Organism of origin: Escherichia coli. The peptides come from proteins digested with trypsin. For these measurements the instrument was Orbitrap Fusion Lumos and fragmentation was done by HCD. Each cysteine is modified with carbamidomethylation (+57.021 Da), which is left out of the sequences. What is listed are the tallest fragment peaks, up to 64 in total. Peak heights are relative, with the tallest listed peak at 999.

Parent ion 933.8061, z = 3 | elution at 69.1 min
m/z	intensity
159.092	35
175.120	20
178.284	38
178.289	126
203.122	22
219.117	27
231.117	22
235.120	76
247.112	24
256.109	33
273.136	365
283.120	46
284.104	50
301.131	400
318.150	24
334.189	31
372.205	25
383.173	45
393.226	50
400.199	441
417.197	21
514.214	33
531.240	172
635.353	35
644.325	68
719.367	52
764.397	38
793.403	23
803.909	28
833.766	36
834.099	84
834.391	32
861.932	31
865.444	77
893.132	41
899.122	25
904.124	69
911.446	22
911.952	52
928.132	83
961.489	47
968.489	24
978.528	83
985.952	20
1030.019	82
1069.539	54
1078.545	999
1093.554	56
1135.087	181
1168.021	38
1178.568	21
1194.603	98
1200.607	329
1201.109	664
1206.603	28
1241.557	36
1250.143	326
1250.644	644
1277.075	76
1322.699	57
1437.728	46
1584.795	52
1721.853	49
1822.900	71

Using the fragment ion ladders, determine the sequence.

Precursor at m/z 933.8061 and 3+, hence neutral mass 2798.396 Da.

y ladder (C-terminus first), start = water + proton (19.018):
y1 175.120: +156.102 = R
y3 393.226: +218.106 = a gap that could be A + F
y5 635.353: +242.127 = a gap that could be E + L/I, or K + N
y6 764.397: +129.044 = E
y7 865.444: +101.047 = T
y8 978.528: +113.084 = L/I
y9 1093.554: +115.026 = D
y10 1194.603: +101.049 = T
y11 1322.699: +128.096 = K
y12 1437.728: +115.029 = D
y13 1584.795: +147.067 = F
y14 1721.853: +137.058 = H
y15 1822.900: +101.047 = T
What remains between the final y ion and the whole peptide (MH+)? 976.50 = unidentified residues

In the b series, reading runs from the N-terminus and begins at a proton (1.007):
b2 301.131: +300.124 = a gap that could be H + Y, or N + W
b3 400.199: +99.068 = V
b4 531.240: +131.041 = M
b5 644.325: +113.085 = L/I
b ion 1078.545: +434.220 = unidentified residues

Given the precursor mass, the b ion at 644.325 and the y ion at 1822.900 break bonds that are 333.19 apart: unidentified residues

These steps get as far as [gap 300.124]VML[gap 333.19]THFDKTDLTE[gap 242.127][gap 218.106]R, leaving the gaps open. Mass does not tell L from I, so L stands for either.

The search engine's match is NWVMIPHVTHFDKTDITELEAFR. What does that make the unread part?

The gap of 300.124 is NW, calculated 300.122.
The gap of 333.19 is PHV, calculated 333.180.
The gap of 242.127 is LE, calculated 242.127.
The gap of 218.106 is AF, calculated 218.106.
The whole peptide comes to 2798.385 Da, against 2798.396 measured.

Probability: 0.99
Peak labels:
- 175.120: y1
- 393.226: y3
- 635.353: y5
- 764.397: y6
- 865.444: y7
- 978.528: y8
- 1093.554: y9
- 1194.603: y10
- 1322.699: y11
- 1437.728: y12
- 719.367: y12++
- 1584.795: y13
- 1721.853: y14
- 1822.900: y15
- 911.952: y15++
- 961.489: y16++
- 1030.019: y17++
- 1135.087: y19++
- 1200.607: y20++
- 1250.143: y21++
- 833.766: y21+++
- 301.131: b2
- 400.199: b3
- 531.240: b4
- 644.325: b5
- 1078.545: b9
- 911.446: b15++
- 1069.539: y18-H2O++
- 283.120: b2-H2O
- 284.104: b2-NH3
- 383.173: b3-NH3
- 514.214: b4-NH3
- 273.136: a2
- 372.205: a3
- 928.132: p-NH3+++
- 203.122: int. VM-CO
- 231.117: int. VM
- 235.120: int. PH
- 334.189: int. PHV
- 417.197: int. WVM
- 159.092: W immonium
- 834.099: y21+++ 13C
- 1201.109: y20++ 13C
- 1250.644: y21++ 13C